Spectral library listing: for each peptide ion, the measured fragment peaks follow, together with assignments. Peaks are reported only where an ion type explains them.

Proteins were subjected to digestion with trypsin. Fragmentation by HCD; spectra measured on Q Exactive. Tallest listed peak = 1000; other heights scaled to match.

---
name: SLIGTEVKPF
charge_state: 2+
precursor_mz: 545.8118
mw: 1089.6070
peaks:
  84.0450: 19  # imm. E-H2O
  84.0813: 55  # imm. K-NH3
  86.0970: 1000  # imm. L/I
  102.0554: 17  # imm. E
  120.0810: 18  # imm. F
  141.0658: 33  # int GT-H2O
  143.1178: 19  # int IG-CO
  159.0765: 57  # int GT
  171.1127: 41  # int IG
  173.1285: 940  # a2
  201.1234: 544  # b2
  213.0870: 16  # int TE-H2O
  226.1552: 20  # int KP
  228.1706: 113  # int VK
  229.1181: 26  # int EV
  231.0977: 65  # int TE
  263.1390: 265  # y2
  270.1082: 144  # int GTE-H2O
  288.1188: 222  # int GTE
  296.1968: 11  # b3-H2O
  314.2072: 21  # b3
  330.1658: 41  # int TEV
  380.2050: 54  # y7-H2O²⁺
  387.1872: 204  # int GTEV
  391.2336: 113  # y3
  401.2028: 31  # int IGTE
  436.7470: 67  # y8-H2O²⁺
  454.2665: 23  # b5-H2O
  472.2757: 42  # b5
  490.3044: 39  # y4
  619.3452: 26  # y5
  720.3931: 28  # y6
  759.4009: 35  # y7-H2O
  777.4142: 124  # y7
  872.4819: 20  # y8-H2O
  890.4988: 32  # y8
Probability correct: 99%

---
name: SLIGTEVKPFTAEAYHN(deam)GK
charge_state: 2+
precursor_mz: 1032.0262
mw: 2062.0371
peaks:
  173.1284: 281  # a2
  201.1234: 362  # b2
  204.1343: 93  # y2
  228.1704: 84  # int VK
  231.0975: 76  # int TE
  253.0930: 202  # int HN(deam)
  270.1083: 140  # int GTE-H2O
  288.1190: 214  # int GTE
  314.2074: 104  # b3
  319.1611: 260  # y3
  330.1657: 77  # int TEV
  371.2284: 78  # b4
  387.1872: 157  # int GTEV
  401.2029: 99  # int IGTE
  438.2097: 106  # y4-H2O
  454.2661: 124  # b5-H2O
  456.2203: 469  # y4
  472.2768: 101  # b5
  583.3086: 266  # b6-H2O
  601.3196: 140  # b6
  617.2933: 86  # int PFTAEA
  619.2836: 184  # y5
  682.3828: 102  # b7-H2O
  690.3197: 160  # y6
  700.3875: 109  # b7
  819.3636: 66  # y7
  875.4217: 62  # y16²⁺
  875.9277: 97  # y16²⁺+i
  890.4022: 93  # y8
  930.4591: 82  # b17²⁺
  930.9631: 163  # b17²⁺+i
  991.4478: 85  # y9
  1217.5566: 121  # y11-H2O
  1218.5618: 134  # y11-H2O+i
  1235.5698: 994  # y11
  1236.5728: 1000  # y11+i
  1363.6650: 276  # y12
  1364.6687: 291  # y12+i
  1462.7340: 117  # y13
  1463.7344: 163  # y13+i
  1591.7782: 58  # y14
  1592.7782: 92  # y14+i
  1607.8245: 58  # b15
  1608.8346: 103  # b15+i
  1749.8467: 107  # y16
  1750.8452: 161  # y16+i
Probability correct: 99%